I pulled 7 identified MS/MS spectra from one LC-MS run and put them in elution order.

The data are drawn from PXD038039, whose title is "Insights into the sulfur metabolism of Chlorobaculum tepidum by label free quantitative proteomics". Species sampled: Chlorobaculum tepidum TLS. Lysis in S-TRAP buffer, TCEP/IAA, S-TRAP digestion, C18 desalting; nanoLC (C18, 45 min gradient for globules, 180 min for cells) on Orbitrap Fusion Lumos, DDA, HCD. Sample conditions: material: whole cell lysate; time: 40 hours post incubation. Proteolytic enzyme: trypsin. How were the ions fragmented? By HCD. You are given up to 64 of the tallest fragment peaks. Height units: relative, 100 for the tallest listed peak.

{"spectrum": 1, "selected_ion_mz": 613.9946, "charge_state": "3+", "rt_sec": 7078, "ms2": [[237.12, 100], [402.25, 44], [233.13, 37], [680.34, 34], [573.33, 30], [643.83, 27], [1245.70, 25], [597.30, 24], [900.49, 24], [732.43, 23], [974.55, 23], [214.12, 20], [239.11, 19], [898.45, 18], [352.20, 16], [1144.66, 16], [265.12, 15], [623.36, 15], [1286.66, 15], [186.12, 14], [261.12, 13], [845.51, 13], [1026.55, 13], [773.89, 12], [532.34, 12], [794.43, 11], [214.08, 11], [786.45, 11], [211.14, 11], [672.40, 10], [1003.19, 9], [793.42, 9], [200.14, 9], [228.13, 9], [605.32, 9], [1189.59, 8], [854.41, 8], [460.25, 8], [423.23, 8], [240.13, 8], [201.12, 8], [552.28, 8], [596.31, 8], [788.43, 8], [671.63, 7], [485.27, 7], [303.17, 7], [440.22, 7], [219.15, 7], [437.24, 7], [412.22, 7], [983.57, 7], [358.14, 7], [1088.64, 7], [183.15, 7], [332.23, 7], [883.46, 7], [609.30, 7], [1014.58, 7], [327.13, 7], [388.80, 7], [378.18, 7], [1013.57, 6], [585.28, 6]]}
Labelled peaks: {"a2": 237.12, "b2": 265.12, "y3": 332.23, "y5": 532.34, "y12^2": 623.36, "y7": 732.43, "y16^2": 788.43, "y8": 845.51, "y9": 974.55, "y11": 1144.66, "y12": 1245.70}
ID: TYSSGVTGLEIAESIGKK
Certainty: 90%
Calculated mass: 1838.9626 Da; Species: Chlorobaculum tepidum
Likely interfering peptide: THLAEAGINPYPYKFDVTTTSK (4+, m/z 614.06): b2 239.11, b3 352.20, b4 423.23, b5 552.28, b7 680.34, b8 793.42, y8 898.45, y9 1026.55, y11 1286.66

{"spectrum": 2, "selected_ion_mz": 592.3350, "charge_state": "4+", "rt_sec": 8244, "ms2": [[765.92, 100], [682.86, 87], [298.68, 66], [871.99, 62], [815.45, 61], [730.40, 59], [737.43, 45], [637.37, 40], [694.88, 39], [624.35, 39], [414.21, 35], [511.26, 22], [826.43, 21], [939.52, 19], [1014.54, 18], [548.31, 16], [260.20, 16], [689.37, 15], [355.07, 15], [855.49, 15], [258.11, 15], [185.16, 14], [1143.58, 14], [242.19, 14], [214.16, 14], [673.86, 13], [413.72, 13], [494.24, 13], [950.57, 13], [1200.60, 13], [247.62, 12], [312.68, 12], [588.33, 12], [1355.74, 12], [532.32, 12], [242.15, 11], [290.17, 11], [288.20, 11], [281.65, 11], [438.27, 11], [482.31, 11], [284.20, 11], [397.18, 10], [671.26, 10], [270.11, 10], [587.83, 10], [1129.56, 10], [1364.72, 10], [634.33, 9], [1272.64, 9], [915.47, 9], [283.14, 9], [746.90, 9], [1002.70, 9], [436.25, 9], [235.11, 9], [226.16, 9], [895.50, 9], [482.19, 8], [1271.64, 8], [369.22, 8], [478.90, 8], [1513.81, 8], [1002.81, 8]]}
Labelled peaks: {"QL-CO internal": 214.16, "QL internal": 242.15, "y2-H2O": 242.19, "b5-NH3^2": 247.62, "EQ internal": 258.11, "y2": 260.20, "b3-NH3": 283.14, "LVA internal": 284.20, "b6^2": 312.68, "b7^2": 369.22, "b4-NH3": 397.18, "b4": 414.21, "NPIL internal": 438.27, "b5-NH3": 494.24, "b5": 511.26, "y10^2": 587.83, "b12-NH3^2": 588.33, "b6": 624.35, "y11^2": 637.37, "y12^2": 694.88, "y13^2": 730.40, "b7": 737.43, "y14^2": 765.92, "y15^2": 815.45, "y8": 855.49, "y16^2": 871.99, "b13": 1355.74, "y14-NH3": 1513.81}
ID: NGKNPILVAADVYRPAAVEQLK
Certainty: 99%
Calculated mass: 2365.3118 Da; Species: Chlorobaculum tepidum

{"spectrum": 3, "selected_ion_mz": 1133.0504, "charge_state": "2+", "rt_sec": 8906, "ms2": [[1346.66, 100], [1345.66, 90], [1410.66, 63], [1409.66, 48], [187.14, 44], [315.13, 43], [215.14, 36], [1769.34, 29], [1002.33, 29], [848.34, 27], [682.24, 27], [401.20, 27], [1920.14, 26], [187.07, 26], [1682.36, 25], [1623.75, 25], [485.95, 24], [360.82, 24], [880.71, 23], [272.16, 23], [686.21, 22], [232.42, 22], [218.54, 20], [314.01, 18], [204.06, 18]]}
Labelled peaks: {"a2": 187.14, "b2": 215.14, "b3": 272.16, "GEQ internal": 315.13, "b4": 401.20, "y7-H2O": 848.34, "y12-CH4SO": 1345.66, "y12-CH4SO iso1": 1346.66, "y12": 1409.66, "y12 iso1": 1410.66, "y14": 1623.75}
ID: TLGEQIDVPVFSIEEQDAM[Oxidation]K
Certainty: 90%
Calculated mass: 2264.0882 Da; Species: Chlorobaculum tepidum

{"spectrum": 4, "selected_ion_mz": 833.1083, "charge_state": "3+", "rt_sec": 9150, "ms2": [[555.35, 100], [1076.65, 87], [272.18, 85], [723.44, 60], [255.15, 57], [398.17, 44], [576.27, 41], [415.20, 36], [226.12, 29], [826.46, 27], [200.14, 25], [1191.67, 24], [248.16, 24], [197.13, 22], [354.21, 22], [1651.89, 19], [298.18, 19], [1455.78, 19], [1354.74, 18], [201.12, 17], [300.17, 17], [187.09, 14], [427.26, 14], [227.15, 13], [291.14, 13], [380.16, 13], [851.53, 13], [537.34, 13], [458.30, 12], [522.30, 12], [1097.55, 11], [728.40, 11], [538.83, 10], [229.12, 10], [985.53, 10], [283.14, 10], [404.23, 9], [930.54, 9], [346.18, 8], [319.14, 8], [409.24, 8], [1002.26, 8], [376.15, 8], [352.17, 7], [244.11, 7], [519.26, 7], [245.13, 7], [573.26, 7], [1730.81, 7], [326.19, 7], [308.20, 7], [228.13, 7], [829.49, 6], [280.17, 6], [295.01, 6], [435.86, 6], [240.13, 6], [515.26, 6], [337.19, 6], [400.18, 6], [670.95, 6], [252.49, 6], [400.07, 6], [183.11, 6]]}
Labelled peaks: {"VT-H2O internal": 183.11, "PV internal": 197.13, "VT internal": 201.12, "PQ internal": 226.12, "LGG internal": 228.13, "LD internal": 229.12, "FP internal": 245.13, "y2": 248.16, "a2": 272.18, "PVT-H2O internal": 280.17, "PVT internal": 298.18, "b2": 300.17, "PPI internal": 308.20, "GGGF internal": 319.14, "PQK internal": 354.21, "YDP internal": 376.15, "PPIT internal": 409.24, "b3": 415.20, "y4": 458.30, "PQKPA internal": 522.30, "y5-H2O": 537.34, "y10^2": 538.83, "y5": 555.35, "PVTYD internal": 576.27, "y7": 723.44, "y13^2": 728.40, "y15^2": 826.46, "y8": 851.53, "y19^2": 985.53, "y10": 1076.65, "y11": 1191.67, "y12": 1354.74, "y13": 1455.78, "y15": 1651.89}
ID: WLDLGGGFPVTYDPQKPAPPITK
Certainty: 99%
Calculated mass: 2496.3053 Da; Species: Chlorobaculum tepidum

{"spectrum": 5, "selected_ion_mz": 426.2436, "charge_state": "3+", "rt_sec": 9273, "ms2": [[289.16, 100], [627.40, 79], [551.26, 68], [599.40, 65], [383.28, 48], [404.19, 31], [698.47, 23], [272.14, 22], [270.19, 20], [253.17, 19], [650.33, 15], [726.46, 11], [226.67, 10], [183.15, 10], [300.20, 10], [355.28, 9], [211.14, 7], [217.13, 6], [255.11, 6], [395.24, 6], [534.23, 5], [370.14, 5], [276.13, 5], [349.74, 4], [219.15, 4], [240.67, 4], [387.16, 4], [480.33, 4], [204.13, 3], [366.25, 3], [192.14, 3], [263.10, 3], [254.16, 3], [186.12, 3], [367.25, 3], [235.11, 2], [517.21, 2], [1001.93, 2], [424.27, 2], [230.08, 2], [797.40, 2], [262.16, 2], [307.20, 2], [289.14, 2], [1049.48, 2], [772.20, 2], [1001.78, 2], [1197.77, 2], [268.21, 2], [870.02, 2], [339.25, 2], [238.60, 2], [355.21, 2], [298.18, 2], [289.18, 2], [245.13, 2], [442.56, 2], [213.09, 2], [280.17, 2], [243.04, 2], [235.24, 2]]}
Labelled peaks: {"LP-CO internal": 183.15, "b3^2": 192.14, "LP internal": 211.14, "PF-CO internal": 217.13, "DN internal": 230.08, "FD-CO internal": 235.11, "b4^2": 240.67, "PF internal": 245.13, "b2-NH3": 253.17, "FD internal": 263.10, "b2": 270.19, "y2-NH3": 272.14, "y4^2": 276.13, "y2": 289.16, "a3": 355.28, "b3-NH3": 366.25, "RLP internal": 367.25, "b3": 383.28, "y3-NH3": 387.16, "y3": 404.19, "b4": 480.33, "y4-NH3": 534.23, "y4": 551.26, "a5": 599.40, "b5": 627.40, "y5": 650.33, "a6": 698.47, "b6": 726.46, "y6": 797.40}
ID: LRLPFVFDNR
Certainty: 99%
Calculated mass: 1275.7088 Da; Species: Chlorobaculum tepidum

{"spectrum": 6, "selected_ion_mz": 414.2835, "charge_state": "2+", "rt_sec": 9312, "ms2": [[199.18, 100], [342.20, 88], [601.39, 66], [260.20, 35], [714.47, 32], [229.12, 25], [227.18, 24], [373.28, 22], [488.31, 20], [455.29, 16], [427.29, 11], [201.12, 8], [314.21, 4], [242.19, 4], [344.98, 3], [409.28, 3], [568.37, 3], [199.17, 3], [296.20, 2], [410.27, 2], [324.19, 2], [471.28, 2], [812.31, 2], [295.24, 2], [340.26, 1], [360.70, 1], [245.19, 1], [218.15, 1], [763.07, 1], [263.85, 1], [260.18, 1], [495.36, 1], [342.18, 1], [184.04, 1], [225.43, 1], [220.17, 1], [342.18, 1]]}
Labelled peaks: {"a2": 199.18, "LD-CO internal": 201.12, "b2": 227.18, "LD internal": 229.12, "y2-H2O": 242.19, "y2": 260.20, "b3": 340.26, "LLD internal": 342.20, "y3": 373.28, "a4": 427.29, "b4": 455.29, "y4-NH3": 471.28, "y4": 488.31, "b5": 568.37, "y5": 601.39, "y6": 714.47}
ID: LLLDLLK
Certainty: 99%
Calculated mass: 826.5528 Da; Species: Chlorobaculum tepidum

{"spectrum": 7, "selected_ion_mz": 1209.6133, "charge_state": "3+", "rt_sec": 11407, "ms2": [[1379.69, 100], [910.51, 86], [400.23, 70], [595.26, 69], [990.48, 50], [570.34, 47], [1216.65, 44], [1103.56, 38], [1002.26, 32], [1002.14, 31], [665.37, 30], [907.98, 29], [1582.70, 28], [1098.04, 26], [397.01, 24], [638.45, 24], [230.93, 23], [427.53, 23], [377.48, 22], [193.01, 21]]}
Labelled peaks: {"y4": 400.23, "y6": 570.34, "b5": 595.26, "b12^2": 665.37, "y10": 910.51, "b9": 990.48, "b10": 1103.56, "b11": 1216.65, "y14": 1379.69}
ID: HAAWEPQVAILLQVAQDTFEPQDEPSGVGLPGAR
Certainty: 90%
Calculated mass: 3625.8165 Da; Species: Chlorobaculum tepidum